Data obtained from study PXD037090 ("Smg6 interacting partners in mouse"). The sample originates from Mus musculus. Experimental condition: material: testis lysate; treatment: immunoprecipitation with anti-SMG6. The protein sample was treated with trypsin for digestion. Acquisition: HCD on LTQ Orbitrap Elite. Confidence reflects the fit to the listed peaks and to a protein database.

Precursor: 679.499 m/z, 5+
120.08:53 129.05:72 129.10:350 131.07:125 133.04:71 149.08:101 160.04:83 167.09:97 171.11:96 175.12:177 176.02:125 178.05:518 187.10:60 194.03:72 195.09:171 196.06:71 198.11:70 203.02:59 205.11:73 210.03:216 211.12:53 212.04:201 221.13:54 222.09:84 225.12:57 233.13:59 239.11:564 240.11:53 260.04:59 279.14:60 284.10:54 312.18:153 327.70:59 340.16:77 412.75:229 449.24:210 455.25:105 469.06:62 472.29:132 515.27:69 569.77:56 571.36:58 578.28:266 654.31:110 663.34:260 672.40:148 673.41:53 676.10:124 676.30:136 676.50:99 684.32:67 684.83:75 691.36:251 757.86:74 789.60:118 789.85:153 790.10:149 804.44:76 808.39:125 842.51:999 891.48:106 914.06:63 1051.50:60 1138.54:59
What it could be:
- THTGEKPYEC(+57.02)DDC(+57.02)GKTFTQSC(+57.02)SLLEHHR	99%
Modifications: carbamidomethylation on C10, carbamidomethylation on C13 and carbamidomethylation on C21; Calculated monoisotopic mass: 3392.4609 Da; Intensity explained: 35%; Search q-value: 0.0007; Protein match: Zinc finger protein with KRAB and SCAN domains 3 (Zkscan3, Q91VW9); Residues: 390-417; Protein's organism: Mus musculus; Order not shown by the fragments: T1-H2, G4-K6, P7-K15, T18-Q19
Peak assignments:
239.11 → b2
578.28 → y4
691.36 → y5
449.24 → y3
175.12 → y1
312.18 → y2
676.30 → precursor-17^5+i
808.39 → y13^2
676.10 → precursor-17^5
891.48 → y7
676.50 → precursor-17^5+2i
340.16 → b3
804.44 → y6
684.83 → y11^2+i
757.86 → y12^2
133.04 → imm. C(cam)
684.32 → y11^2
914.06 → y22^3
1051.50 → y8
1138.54 → y9
225.12 → y3^2
569.77 → y9^2
211.12 → a2
120.08 → imm. F